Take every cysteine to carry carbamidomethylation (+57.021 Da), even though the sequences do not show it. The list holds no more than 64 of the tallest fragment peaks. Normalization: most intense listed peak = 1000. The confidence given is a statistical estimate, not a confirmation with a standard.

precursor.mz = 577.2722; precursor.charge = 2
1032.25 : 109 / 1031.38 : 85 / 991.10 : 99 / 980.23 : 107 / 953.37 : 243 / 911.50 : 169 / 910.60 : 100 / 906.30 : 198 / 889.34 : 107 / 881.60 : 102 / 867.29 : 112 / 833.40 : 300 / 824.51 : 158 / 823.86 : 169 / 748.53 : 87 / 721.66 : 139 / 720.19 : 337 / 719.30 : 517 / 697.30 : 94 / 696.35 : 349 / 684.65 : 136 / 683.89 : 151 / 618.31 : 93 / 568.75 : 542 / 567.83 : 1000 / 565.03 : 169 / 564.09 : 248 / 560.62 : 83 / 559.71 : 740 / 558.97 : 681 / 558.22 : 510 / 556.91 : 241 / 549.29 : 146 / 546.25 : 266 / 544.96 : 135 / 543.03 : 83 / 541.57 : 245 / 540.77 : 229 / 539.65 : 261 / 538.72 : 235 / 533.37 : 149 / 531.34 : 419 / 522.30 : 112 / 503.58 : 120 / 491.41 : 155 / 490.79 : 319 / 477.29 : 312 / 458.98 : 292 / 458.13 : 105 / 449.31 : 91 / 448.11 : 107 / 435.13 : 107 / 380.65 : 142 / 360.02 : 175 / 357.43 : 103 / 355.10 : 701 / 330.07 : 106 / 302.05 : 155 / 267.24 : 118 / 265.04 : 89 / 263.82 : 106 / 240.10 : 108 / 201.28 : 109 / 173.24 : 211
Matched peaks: a3 (302.05) | b3 (330.07) | y4 (448.11) | b4 (458.13) | y8++ (477.29) | y5 (549.29) | precursor-H2O++ (567.83) | y6 (696.35) | y6 M+1 (697.30) | y7 (824.51) | b8-NH3 (889.34) | b8 (906.30) | y8 (953.37)
Peptide call: AEEQFTEATK
Confidence: 0.99
Runners-up: none in contention
Chemical formula: C49H76N12O20 | Theoretical neutral mass: 1152.5299 Da | Precursor mass error: -0.0 ppm | Intensity explained: 22% | Cleavages seen: 6 of 9 | Protein match: Tetratricopeptide repeat protein (KP509_03G050100, A0A8T2UZV5) | Position in protein: 268-277 | Observed mass: 1152.530 Da

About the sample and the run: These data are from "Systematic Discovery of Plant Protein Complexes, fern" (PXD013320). The sample derives from Ceratopteris richardii. The sample: run type: fraction series; material: frond extract; extract: native extract, size exclusion chromatography. Enzyme used for proteolysis: trypsin. Spectra from Orbitrap Fusion. The fragment scans are low resolution (about ±0.5 m/z).